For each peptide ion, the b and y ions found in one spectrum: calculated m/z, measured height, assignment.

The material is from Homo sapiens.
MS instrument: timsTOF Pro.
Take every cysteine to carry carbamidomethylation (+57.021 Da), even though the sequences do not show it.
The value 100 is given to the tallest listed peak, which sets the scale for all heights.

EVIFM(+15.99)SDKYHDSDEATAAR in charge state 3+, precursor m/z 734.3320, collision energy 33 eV
317.193, 100 <y3>
342.202, 100 <b3>
618.321, 75 <y6>
633.795, 89 <b10^2>
783.345, 89 <y14^2>
820.380, 23 <y8>
930.397, 74 <y16^2>
986.939, 86 <y17^2>

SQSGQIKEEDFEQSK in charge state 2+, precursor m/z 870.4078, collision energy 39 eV
216.098, 75 <b2>
234.145, 74 <y2>
303.130, 47 <b3>
360.151, 66 <b4>
362.203, 65 <y3>
488.210, 88 <b5>
491.246, 61 <y4>
601.294, 55 <b6>
638.314, 45 <y5>
729.389, 48 <b7>
753.341, 11 <y6>
858.432, 9 <b8>
882.384, 20 <y7>
987.474, 45 <b9>
1011.427, 44 <y8>
1102.501, 9 <b10>
1139.521, 100 <y9>
1249.570, 11 <b11>
1252.606, 51 <y10>
1378.612, 65 <b12>
1437.686, 12 <y12>
1524.718, 43 <y13>
1593.703, 21 <b14>

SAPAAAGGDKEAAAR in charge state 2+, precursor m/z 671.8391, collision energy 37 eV
327.166, 38 <b4>
388.230, 45 <y4>
517.273, 13 <y5>
526.262, 26 <b7>
645.368, 46 <y6>
760.395, 36 <y7>
817.416, 11 <y8>
874.438, 56 <y9>
945.475, 24 <y10>
1016.512, 100 <y11>
1087.549, 43 <y12>
1184.602, 57 <y13>

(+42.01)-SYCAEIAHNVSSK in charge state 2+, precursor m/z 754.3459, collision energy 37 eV
293.113, 90 <b2>
321.177, 51 <y3>
420.245, 51 <y4>
453.144, 38 <b3>
524.181, 100 <b4>
534.288, 14 <y5>
653.224, 55 <b5>
671.347, 74 <y6>
742.384, 86 <y7>
766.308, 14 <b6>
855.468, 36 <y8>
974.404, 63 <b8>
984.511, 62 <y9>
1055.548, 34 <y10>
1215.579, 13 <y11>
1274.547, 12 <b11>

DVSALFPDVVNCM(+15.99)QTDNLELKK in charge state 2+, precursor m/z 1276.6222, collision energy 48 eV
373.172, 72 <b4>
486.256, 46 <b5>
517.334, 63 <y4>
633.324, 70 <b6>
744.461, 46 <y6>
960.536, 100 <y8>
1043.541, 54 <b10>

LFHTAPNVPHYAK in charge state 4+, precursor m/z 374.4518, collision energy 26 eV
308.166, 100 <y5^2>
381.213, 58 <y3>
398.219, 65 <b3>
499.266, 29 <b4>
518.272, 30 <y4>
570.303, 40 <b5>
615.325, 71 <y5>
714.393, 31 <y6>
828.436, 17 <y7>

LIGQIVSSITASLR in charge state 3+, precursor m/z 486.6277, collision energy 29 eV
227.175, 90 <b2>
375.235, 72 <y3>
412.255, 64 <b4>
446.272, 89 <y4>
525.340, 54 <b5>
547.320, 100 <y5>
624.408, 29 <b6>
660.404, 73 <y6>
747.436, 10 <y7>
834.468, 23 <y8>
933.536, 42 <y9>
1046.620, 37 <y10>

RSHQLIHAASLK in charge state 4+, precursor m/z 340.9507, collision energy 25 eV
260.197, 64 <y2>
311.675, 67 <b5^2>
368.217, 71 <b6^2>
381.199, 100 <b3>
489.303, 47 <y5>
509.258, 11 <b4>
622.342, 23 <b5>
735.426, 87 <b6>